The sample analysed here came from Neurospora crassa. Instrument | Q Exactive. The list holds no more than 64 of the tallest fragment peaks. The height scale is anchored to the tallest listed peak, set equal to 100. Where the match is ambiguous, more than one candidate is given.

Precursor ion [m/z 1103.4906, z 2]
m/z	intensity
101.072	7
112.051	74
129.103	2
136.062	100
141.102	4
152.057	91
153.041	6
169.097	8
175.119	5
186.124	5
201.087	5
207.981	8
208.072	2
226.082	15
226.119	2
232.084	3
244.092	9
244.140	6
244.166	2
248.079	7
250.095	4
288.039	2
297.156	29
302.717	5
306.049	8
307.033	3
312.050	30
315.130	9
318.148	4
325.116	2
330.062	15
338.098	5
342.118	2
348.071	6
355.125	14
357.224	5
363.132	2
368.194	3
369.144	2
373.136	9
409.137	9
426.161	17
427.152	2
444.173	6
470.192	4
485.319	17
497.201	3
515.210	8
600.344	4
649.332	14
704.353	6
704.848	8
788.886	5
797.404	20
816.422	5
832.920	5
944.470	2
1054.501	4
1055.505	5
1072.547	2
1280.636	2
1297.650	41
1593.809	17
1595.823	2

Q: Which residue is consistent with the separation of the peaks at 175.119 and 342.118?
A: Gap 166.999: serine (S) with phosphorylation, residue mass 166.998.

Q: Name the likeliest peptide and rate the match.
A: {"ENEAAPAQPQQQSEDKIS[+79.9663]R": "very strong"}

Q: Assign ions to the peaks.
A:
- 101.072: imm. Q
- 175.119: y1
- 226.082: b2-H2O
- 244.092: b2
- 244.140: y2-H3PO4
- 297.156: internal PAQ
- 315.130: internal NEA
- 342.118: y2
- 355.125: b3-H2O
- 357.224: y3-H3PO4
- 368.194: internal APAQ
- 373.136: b3
- 426.161: b4-H2O
- 444.173: b4
- 485.319: y4-H3PO4
- 497.201: b5-H2O
- 515.210: b5
- 600.344: y5-H3PO4
- 649.332: y11-H3PO4 2+
- 797.404: y14-H3PO4 2+
- 816.422: y7-H3PO4
- 832.920: y15-H3PO4 2+
- 1054.501: parent-H3PO4 2+
- 1072.547: y9-H3PO4
- 1297.650: y11-H3PO4
- 1593.809: y14-H3PO4

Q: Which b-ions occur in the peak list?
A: b2, b3, b4 and b5.

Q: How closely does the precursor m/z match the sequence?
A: Computed m/z 1103.4922, giving -1.5 ppm error.

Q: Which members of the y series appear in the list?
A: y1 and y2.